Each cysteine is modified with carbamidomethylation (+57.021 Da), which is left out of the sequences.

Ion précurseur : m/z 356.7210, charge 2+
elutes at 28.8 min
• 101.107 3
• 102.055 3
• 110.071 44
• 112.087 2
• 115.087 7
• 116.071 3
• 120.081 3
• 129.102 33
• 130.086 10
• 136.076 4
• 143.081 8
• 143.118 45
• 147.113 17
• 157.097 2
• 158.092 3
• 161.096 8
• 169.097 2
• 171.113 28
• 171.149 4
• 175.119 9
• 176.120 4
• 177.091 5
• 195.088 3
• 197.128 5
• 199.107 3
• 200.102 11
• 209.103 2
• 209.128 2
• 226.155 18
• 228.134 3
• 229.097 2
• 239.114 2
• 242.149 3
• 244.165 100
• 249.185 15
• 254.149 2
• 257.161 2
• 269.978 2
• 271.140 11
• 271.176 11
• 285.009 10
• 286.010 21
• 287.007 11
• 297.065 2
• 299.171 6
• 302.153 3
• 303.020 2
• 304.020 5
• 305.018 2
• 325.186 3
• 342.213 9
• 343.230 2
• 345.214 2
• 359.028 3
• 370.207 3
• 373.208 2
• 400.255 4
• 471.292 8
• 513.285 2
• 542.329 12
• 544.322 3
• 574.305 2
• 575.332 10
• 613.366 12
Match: AVALNPK, probability 50%; VAAAVPGK, probability 10%
More than one sequence is compatible with the scan.
Precursor neutral mass: 711.427 Da
Peak assignments (first sequence): Imm-K 101.11 | y1-H2O+ 129.10 | y1-NH3+ 130.09 | a2+ 143.12 | y1+ 147.11 | b2+ 171.11 | y2-H2O+ 226.16 | b3+ 242.15 | y2+ 244.17 | int(ALN) 299.17 | int(LNP) 325.19 | y4+ 471.29 | y5+ 542.33

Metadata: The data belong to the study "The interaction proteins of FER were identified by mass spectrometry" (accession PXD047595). Biological source: Arabidopsis thaliana. Bead-bound IP proteins denatured in GdmCl, filter-aided (10 kDa) trypsin digestion, C18 StageTip desalting; nano-LC C18 90 min gradient on Q Exactive Plus, top-20 DDA HCD. Digested with trypsin. Data were collected with HCD fragmentation on Q Exactive Plus.